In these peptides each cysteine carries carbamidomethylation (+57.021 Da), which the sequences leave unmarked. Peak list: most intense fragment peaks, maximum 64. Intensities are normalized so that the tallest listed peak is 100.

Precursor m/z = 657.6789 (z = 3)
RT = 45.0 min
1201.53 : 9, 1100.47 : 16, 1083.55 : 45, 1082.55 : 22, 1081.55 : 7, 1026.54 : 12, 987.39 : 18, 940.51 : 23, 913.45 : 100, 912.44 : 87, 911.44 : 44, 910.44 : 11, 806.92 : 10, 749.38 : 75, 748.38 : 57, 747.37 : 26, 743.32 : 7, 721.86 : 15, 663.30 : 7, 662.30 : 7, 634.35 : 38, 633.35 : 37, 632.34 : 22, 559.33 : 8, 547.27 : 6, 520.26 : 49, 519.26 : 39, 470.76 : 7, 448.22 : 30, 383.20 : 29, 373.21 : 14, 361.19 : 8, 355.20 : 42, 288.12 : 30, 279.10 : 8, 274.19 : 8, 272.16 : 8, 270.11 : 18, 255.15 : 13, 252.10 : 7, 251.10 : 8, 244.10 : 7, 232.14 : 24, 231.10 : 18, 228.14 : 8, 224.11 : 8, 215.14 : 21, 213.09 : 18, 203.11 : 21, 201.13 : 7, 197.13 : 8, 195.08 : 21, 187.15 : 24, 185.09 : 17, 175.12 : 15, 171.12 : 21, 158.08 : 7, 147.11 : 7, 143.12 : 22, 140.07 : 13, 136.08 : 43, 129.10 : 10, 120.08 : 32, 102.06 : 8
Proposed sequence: IGSTGLTENSAPHFGVEVR
Conf.: 0.85
Share of listed intensity explained: 13%; Bond coverage: 7 of 18; Measured neutral mass: 1970.015 Da; Peptide ends: one end was not made by the enzyme; Order not fixed by the main ion series: I1-G2, S3-T4, G5-L6, T7-A11, P12-F14, G15-E17
Assignments: {"immonium F": 120.08, "y8+": 940.51, "a2+": 143.12, "b2+": 171.12, "y1+": 175.12, "y13++": 721.86, "y15++": 806.92, "y2+": 274.19, "immonium E": 102.06, "y5+": 559.33, "y10-NH3+": 1081.55, "y8++": 470.76}

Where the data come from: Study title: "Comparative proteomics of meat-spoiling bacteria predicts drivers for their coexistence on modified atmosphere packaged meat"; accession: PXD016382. Experimental condition: material: bacterial cells; medium: meat simulation medium; time: exponential growth phase. Protein digestion was performed with trypsin. Instrument used: Q Exactive HF-X. Fragmentation used: HCD.